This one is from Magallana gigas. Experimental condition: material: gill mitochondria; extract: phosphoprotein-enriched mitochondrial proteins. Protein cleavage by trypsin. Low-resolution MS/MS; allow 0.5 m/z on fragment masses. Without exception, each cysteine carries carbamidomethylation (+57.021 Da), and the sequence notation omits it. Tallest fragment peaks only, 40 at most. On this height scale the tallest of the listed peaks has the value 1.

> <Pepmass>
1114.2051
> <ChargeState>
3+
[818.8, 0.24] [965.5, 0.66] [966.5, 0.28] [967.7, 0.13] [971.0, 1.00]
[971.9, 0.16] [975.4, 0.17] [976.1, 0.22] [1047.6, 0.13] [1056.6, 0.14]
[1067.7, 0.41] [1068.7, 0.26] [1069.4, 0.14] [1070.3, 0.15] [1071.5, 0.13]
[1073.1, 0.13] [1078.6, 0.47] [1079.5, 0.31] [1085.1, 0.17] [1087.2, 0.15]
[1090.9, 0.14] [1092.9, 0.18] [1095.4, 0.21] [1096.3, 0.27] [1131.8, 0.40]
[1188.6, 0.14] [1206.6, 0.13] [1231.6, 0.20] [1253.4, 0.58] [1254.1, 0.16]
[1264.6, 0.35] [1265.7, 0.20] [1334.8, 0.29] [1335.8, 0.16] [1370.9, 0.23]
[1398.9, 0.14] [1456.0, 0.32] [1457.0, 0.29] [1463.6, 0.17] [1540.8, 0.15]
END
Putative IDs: {"VSNN[+0.9840]GEAYGWKPSPSEPFQWISYNDVLVR": 0.45, "VSNNGEAYGWKPSPSEPFQWISYNDVLVR as its M+1 isotope": 0.25, "VSN[+0.9840]NGEAYGWKPSPSEPFQWISYNDVLVR": 0.10}
Matched peaks, taking the likeliest candidate: y8 = 965.5, y9 = 1078.6, y10 = 1264.6, y18^2+ = 1067.7, y19^2+ = 1131.8, y21^2+ = 1253.4, y22^2+ = 1334.8, y25^2+ = 1463.6, b21^2+ = 1188.6, y8 isotope = 966.5, y10 isotope = 1265.7